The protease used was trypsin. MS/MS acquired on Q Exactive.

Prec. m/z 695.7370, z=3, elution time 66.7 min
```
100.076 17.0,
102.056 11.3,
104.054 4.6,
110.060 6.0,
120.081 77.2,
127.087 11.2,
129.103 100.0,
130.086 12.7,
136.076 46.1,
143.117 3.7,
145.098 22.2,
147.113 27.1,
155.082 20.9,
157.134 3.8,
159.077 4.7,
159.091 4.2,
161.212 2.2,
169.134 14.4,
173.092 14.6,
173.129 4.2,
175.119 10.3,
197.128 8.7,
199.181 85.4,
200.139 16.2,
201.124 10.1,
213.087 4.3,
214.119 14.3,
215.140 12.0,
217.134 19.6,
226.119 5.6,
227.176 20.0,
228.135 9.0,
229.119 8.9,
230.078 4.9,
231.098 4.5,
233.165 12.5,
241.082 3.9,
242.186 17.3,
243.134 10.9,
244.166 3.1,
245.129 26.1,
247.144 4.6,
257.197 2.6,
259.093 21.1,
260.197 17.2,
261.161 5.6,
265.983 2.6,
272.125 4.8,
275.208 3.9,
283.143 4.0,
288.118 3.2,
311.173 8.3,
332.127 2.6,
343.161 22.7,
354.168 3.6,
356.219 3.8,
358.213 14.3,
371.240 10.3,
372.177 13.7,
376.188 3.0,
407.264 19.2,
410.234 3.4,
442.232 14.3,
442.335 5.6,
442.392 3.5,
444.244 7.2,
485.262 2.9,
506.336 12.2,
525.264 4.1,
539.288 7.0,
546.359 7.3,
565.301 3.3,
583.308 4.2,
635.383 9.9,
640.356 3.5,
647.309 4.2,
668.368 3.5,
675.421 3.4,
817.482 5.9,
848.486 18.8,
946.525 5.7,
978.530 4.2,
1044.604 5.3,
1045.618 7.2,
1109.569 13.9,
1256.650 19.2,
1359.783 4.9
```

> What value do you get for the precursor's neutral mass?
It comes to 2084.189 Da, via (m/z − 1.00728) × 3.

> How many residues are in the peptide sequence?
It has 18 residues.

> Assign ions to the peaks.
147.113 is y1, 260.197 is y2, 407.264 is y3, 506.336 is y4, 635.383 is y5, 848.486 is y7, 1044.604 is y9, 227.176 is b2, 356.219 is b3, 485.262 is b4, 129.103 is y1-H2O, 130.086 is y1-NH3, 242.186 is y2-H2O, 199.181 is a2, 311.173 is internal-PVN, 343.161 is internal-NVE, 354.168 is internal-IEE-H2O, 372.177 is internal-IEE, 376.188 is internal-EVF, 442.232 is internal-VNVE, 444.244 is internal-KTVD, 102.056 is E immonium, 120.081 is F immonium

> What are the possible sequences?
IIEELKTVDPVNVEVFLK
Confidence in the match: 99%

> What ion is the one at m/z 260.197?
You are looking at y2 at m/z 260.197, which corresponds to the last 2 residues (LK), charge 1+.

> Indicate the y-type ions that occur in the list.
y1, y2, y3, y4, y5, y7 and y9.

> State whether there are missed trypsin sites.
Cleavage did not occur after K6; the total is 1.

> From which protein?
MinD/ParA family protein (FUT82_06140, A0A0B7GVC9, Treponema phagedenis), residues 195 to 212.